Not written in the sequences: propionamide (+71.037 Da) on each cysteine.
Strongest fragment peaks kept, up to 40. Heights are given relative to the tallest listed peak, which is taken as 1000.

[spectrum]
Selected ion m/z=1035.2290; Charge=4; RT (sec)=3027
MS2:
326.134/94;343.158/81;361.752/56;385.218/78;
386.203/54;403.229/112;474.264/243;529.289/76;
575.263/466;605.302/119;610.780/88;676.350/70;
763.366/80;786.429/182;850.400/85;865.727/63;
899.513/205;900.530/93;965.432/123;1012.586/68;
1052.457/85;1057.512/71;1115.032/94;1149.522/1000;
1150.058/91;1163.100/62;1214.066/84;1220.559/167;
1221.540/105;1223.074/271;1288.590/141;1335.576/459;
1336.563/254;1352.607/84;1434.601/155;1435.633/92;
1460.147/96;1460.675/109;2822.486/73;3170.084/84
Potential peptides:
* VSKVDTGVILEEGELKDDGEDSEMQVDAPSDSSAMAQQK (near certain, 99%)
Mods: none; Molecular formula: C169H277N45O71S2; Bond coverage: 21 of 38; From protein: Cleavage and polyadenylation specificity factor subunit 2 (Cpsf2, O35218); Residues: 639-677; Measured neutral mass: 4136.887 Da
Marked peaks: 403.229 -> y(3), 474.264 -> y(4), 605.302 -> y(5), 676.350 -> y(6), 763.366 -> y(7), 850.400 -> y(8), 965.432 -> y(9), 1052.457 -> y(10), 1149.522 -> y(11), 575.263 -> y(11)++, 1220.559 -> y(12), 610.780 -> y(12)++, 1335.576 -> y(13), 1434.601 -> y(27)++, 529.289 -> b(5), 786.429 -> b(8), 899.513 -> b(9), 1012.586 -> b(10), 1057.512 -> b(20)++, 1115.032 -> b(21)++, 1223.074 -> b(23)++, 1288.590 -> b(24)++, 1352.607 -> b(25)++, 385.218 -> y(3)-H2O, 386.203 -> y(3)-NH3, 1150.058 -> b(22)-NH3++, 1214.066 -> b(23)-H2O++, 343.158 -> int(QVD)

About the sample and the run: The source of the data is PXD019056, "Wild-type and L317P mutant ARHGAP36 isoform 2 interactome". The sample analysed here came from Mus musculus. Sample conditions: strain: NIH-3T3; material: fibroblast cells; treatment: retroviral transduction of ARHGAP36-LAP; time: 24 hours after transduction; medium: DMEM with 10% calf serum; extract: LAP tandem affinity purification (anti-GFP and S-protein beads), on-bead digest. Protease for the digest: trypsin.